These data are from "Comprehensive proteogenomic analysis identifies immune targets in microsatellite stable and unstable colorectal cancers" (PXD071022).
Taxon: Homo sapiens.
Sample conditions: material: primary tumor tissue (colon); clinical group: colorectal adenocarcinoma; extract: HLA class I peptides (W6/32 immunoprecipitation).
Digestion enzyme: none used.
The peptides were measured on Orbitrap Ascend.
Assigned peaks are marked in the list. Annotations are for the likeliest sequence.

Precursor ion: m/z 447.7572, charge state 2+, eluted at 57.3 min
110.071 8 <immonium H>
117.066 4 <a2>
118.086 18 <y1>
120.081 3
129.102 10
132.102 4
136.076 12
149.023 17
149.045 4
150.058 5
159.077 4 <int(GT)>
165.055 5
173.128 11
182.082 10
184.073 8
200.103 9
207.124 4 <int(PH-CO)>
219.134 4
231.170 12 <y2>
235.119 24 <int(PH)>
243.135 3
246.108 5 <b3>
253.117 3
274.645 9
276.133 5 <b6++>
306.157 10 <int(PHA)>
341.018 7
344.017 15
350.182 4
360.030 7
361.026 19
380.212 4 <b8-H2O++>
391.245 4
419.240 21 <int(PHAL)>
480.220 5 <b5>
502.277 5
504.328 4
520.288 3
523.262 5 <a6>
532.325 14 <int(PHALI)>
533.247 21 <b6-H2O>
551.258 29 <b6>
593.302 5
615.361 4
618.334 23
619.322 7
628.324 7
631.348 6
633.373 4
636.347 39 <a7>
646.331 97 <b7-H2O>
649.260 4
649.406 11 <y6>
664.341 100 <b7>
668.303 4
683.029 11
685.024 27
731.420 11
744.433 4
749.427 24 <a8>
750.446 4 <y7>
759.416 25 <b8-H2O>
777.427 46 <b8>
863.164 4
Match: SGTPHALIV (confidence 98%)
Molecular formula: C40H67N11O12 | Mass error: +3.1 ppm | Matched intensity: 64% | Bonds covered: 6 of 8 | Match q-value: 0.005 | Order taken from the database: S1-G2, P4-H5